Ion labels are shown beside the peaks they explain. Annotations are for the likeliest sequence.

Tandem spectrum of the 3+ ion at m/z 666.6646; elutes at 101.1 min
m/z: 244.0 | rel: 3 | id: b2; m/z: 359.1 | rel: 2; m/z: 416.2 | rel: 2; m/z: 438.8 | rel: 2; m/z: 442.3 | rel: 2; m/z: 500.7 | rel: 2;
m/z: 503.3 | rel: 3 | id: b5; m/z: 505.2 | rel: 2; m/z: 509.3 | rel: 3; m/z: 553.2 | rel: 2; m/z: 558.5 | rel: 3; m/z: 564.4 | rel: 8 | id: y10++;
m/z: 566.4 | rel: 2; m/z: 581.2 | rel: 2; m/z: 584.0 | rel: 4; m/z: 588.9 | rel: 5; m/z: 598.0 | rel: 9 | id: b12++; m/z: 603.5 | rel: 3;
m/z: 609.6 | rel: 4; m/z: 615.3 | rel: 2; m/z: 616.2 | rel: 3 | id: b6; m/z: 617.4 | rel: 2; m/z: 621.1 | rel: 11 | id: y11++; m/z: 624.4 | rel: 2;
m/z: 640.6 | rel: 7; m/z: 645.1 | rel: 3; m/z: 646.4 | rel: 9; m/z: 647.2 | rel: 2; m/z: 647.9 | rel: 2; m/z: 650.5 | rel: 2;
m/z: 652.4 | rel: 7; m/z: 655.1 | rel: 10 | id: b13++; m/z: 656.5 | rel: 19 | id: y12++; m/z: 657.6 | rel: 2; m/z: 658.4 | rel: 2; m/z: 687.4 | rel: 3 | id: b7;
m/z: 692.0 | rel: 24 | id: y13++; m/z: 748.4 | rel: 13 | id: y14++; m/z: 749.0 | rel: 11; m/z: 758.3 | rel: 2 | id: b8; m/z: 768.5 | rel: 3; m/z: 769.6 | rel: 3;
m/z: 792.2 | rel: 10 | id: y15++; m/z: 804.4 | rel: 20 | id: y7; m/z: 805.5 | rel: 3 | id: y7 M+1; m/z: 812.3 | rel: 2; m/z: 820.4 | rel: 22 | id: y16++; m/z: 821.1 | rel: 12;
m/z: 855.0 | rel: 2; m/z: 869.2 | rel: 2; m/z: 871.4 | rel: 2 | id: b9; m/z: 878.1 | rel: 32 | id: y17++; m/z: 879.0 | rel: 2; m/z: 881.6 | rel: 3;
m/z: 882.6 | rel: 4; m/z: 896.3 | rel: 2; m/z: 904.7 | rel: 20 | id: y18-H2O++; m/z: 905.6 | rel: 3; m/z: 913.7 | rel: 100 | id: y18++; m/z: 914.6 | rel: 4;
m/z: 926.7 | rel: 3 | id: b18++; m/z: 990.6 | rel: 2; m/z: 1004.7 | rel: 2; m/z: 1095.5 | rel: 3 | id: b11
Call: [Carbamyl]-EADGSIAALHSVNDLDVTK (85%); alternatively something unlisted (15%)
Modified residues: carbamylation on the N-terminus | Theoretical neutral mass: 1996.9702 Da | Precursor error: +0.9 ppm | Bonds covered: 13 of 18 | From protein: Flagellin (hag, P02968) | Location: 183-201 | Precursor neutral mass: 1996.972 Da

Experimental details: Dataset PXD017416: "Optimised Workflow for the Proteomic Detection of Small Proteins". The sample was prepared from Bacillus subtilis subsp. subtilis str. 168. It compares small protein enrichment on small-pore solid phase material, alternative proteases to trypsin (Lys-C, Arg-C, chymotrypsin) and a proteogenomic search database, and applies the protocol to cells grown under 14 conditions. Sample details: strain: 168 trp+; material: cells; extract: Lys-C digest; method: LTQ Orbitrap Elite, CID. Protease used: trypsin. Fragmentation method: CID. The fragment scans are low resolution (about ±0.5 m/z).